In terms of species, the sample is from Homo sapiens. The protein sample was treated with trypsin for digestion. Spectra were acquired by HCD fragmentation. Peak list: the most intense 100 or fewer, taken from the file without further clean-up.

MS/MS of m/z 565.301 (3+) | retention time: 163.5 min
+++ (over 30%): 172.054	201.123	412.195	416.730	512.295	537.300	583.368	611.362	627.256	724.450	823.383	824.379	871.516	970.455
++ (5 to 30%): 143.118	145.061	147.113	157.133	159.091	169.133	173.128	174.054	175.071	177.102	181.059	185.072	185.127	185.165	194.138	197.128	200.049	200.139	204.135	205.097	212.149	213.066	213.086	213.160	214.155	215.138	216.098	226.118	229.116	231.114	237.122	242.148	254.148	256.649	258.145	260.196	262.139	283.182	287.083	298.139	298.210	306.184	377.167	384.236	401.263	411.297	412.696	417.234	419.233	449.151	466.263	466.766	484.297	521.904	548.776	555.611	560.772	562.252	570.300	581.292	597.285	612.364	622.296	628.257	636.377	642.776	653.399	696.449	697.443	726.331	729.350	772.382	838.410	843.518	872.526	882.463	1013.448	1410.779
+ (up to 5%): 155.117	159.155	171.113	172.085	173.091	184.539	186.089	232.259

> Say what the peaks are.
y1 (147.113), internal-PV-CO (169.133), internal-VI-CO (185.165), internal-PV (197.128), internal-VI (213.160), b4(2+) (256.649), y2 (262.139), b5(2+) (306.184), y3 (377.167), b3 (384.236), y7(2+) (412.195), y7(2+) M+1 (412.696), a4 (484.297), b4 (512.295), internal-PVSYN(+0.98) (562.252), a5 (583.368), b5 (611.362), b5 M+1 (612.364), y5 (627.256), y5 M+1 (628.257), a6 (696.449), b6 (724.450), y6 (726.331), y7 (823.383), a7 (843.518), b7 (871.516), b7 M+1 (872.526), y8 (970.455)

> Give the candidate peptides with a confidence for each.
#1 RLNQVIFPVSYN(+0.98)DK, probability 99%

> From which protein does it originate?
N-alpha-acetyltransferase 50 (NAA50, Q9GZZ1), residues 21 to 34.

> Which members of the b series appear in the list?
b3, b4, b5, b6 and b7.

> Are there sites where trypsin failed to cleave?
1 altogether: after R1.